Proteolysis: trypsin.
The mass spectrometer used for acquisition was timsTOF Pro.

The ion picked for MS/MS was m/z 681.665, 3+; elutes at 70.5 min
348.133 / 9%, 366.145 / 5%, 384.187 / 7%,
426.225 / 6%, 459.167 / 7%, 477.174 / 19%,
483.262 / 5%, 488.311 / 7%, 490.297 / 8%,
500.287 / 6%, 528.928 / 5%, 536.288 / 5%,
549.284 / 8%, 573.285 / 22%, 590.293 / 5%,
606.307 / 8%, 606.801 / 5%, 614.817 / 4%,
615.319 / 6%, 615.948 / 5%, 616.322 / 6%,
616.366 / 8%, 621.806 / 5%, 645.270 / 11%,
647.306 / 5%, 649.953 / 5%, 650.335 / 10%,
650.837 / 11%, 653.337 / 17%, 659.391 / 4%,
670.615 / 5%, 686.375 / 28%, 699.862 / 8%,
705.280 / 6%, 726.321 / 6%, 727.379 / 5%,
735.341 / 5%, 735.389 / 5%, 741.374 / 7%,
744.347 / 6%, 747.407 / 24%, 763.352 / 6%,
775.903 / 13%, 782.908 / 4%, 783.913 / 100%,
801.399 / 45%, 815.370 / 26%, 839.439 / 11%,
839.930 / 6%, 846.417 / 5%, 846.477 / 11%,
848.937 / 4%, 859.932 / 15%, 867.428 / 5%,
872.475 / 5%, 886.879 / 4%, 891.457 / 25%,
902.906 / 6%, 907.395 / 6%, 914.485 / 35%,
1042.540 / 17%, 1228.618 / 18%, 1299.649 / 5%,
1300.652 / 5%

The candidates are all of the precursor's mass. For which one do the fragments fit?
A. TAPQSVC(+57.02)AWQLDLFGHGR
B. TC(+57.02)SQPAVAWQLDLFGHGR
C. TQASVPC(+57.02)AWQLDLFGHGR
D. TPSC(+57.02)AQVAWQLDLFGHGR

Choose B, TC(+57.02)SQPAVAWQLDLFGHGR. Matched b and y ions stand at 12 for A, 18 for B, 12 for C and 14 for D.

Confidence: high
What each peak is: {"y14++": 783.913, "y7+": 801.399, "y8+": 914.485, "y6+": 686.375, "b8+": 815.370, "y16++": 891.457, "y5+": 573.285, "b4+": 477.174, "y10+": 1228.618, "y9+": 1042.540, "int(PAVAWQ)": 653.337, "y15-NH3++": 839.439, "b6+": 645.270, "y11++ isotope": 650.837, "y11++": 650.335, "y10-NH3++": 606.307, "y12++": 699.862, "b4-H2O+": 459.167, "int(SQPA)": 384.187, "y4+": 426.225, "b7+": 744.347, "y10++ isotope": 615.319, "b7-H2O+": 726.321, "y13++": 735.389, "y11+ isotope": 1300.652, "y11+": 1299.649, "y10++": 614.817}